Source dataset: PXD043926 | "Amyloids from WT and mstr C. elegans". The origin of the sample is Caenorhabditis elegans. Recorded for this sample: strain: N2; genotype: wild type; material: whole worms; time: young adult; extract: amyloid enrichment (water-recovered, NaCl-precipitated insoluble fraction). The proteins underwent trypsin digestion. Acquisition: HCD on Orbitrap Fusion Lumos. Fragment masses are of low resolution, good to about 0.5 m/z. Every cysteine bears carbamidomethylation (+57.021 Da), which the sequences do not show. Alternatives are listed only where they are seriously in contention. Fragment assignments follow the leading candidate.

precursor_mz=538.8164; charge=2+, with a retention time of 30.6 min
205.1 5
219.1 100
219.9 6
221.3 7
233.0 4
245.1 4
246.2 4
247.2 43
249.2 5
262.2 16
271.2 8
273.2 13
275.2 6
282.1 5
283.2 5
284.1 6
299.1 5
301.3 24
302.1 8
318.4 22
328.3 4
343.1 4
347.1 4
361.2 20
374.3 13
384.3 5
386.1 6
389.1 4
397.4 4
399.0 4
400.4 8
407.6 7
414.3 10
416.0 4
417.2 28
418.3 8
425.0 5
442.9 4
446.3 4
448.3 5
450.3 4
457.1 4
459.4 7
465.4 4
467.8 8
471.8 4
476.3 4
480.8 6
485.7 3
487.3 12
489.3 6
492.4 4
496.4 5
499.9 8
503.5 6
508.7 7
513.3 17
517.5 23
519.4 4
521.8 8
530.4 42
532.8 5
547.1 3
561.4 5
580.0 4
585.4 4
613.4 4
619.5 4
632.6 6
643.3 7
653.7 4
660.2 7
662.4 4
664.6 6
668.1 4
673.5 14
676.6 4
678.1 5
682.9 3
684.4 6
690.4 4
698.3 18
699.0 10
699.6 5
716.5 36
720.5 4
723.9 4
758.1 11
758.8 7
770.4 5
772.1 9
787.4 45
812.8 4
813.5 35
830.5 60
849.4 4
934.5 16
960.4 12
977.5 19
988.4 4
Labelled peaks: y2 318.4, y3 417.2, y4 530.4, y5 716.5, y6 830.5, y7 977.5, b2 247.2, b3 361.2, y2-NH3 301.3, y4-NH3 513.3, b3-H2O 343.1, b5-NH3 643.3, a2 219.1, y3 iso1 418.3
Candidate: VFNWLVK[+43.0058]K
How sure: more likely than not
Also possible: VFNWLVKK[+43.0058] - less likely
The peaks do not settle the modification site.
Protein: Myosin-4 (unc-54, P02566); Position in protein: 433-440; Observed mass: 1075.618 Da